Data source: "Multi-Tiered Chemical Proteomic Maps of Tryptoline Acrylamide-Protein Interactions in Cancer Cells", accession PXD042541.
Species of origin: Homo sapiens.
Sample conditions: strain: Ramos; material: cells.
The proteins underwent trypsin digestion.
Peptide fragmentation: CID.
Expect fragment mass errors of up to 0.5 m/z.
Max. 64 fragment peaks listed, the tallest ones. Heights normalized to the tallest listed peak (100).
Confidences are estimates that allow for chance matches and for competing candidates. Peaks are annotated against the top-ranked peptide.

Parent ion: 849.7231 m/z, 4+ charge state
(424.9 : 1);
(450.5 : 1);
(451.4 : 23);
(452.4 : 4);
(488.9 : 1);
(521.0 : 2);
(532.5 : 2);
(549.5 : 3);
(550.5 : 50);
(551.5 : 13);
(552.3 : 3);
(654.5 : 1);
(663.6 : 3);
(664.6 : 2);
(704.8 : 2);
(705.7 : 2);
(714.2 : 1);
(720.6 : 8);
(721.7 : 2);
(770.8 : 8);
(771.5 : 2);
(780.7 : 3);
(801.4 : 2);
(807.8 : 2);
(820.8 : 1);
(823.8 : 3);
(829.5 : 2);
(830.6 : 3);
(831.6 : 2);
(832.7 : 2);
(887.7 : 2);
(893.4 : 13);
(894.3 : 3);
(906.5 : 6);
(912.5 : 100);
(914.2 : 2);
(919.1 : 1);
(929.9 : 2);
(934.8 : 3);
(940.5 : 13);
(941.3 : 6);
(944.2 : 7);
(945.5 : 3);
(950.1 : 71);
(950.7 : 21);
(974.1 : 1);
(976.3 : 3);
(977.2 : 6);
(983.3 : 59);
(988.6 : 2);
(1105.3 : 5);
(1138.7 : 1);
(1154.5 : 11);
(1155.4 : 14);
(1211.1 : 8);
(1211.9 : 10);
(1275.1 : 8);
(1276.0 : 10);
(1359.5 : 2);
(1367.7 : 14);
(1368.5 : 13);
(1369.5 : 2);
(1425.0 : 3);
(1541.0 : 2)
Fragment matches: 451.4 = y1 +K(tmtpro), 550.5 = y2 +V, 663.6 = y3 +I, 720.6 = y4 +G, 770.8 = b16²⁺, 1154.5 = b23²⁺, 1211.1 = b24²⁺ +L, 830.6 = y5-H2O, 452.4 = y1+i, 551.5 = y2+i, 721.7 = y4+i, 831.6 = y5-H2O+i
ID: STGLILDSGATHTTAIPVHDGYVLQQGIVK(tmtpro), 0.90
Calculated monoisotopic mass: 3394.8421 Da; Share of listed intensity explained: 23%; Cleavages seen: 7 of 29; From protein: Actin-like protein 6A (ACTL6A, O96019); Taxon: Homo sapiens; Precursor neutral mass: 3394.863 Da